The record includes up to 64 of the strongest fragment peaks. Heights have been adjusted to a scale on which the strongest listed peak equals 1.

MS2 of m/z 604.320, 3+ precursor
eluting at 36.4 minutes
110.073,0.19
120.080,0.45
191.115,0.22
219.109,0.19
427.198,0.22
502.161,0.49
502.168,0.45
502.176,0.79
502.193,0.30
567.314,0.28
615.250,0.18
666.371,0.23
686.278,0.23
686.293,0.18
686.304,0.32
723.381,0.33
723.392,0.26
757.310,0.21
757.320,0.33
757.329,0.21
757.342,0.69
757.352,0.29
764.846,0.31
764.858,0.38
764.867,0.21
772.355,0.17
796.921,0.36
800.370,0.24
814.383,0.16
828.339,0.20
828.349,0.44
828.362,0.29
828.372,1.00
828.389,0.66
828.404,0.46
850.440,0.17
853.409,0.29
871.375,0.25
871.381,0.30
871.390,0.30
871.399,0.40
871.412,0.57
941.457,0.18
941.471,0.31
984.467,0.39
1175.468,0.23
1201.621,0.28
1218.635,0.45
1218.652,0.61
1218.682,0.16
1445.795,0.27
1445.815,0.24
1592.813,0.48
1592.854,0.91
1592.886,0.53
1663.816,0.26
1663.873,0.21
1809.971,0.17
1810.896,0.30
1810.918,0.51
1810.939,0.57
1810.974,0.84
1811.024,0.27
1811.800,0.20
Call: FAFNIMEIQPFRRAA
Estimated probability: 0.90
Molecular formula: C84H127N23O20S | Monoisotopic mass: 1809.9348 Da | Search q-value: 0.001 | Source protein: Semaphorin-7A (SEMA7A, O75326) | Position in protein: 449-463 | Taxon: Homo sapiens | Observed mass: 1809.938 Da | Residues the ladder does not order: M6-E7, I8-A15
Labelled peaks:
120.080 immonium F
191.115 a2
219.109 b2
666.371 y11++
723.392 y12++
796.921 y13++
853.409 b7
1201.621 y10-NH3
1218.635 y10
1445.795 y12
1592.854 y13
1663.873 y14
1810.939 precursor

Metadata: The sample was prepared from Homo sapiens. Note that the peptides were measured with no protease digestion. The spectra were recorded on TripleTOF 5600.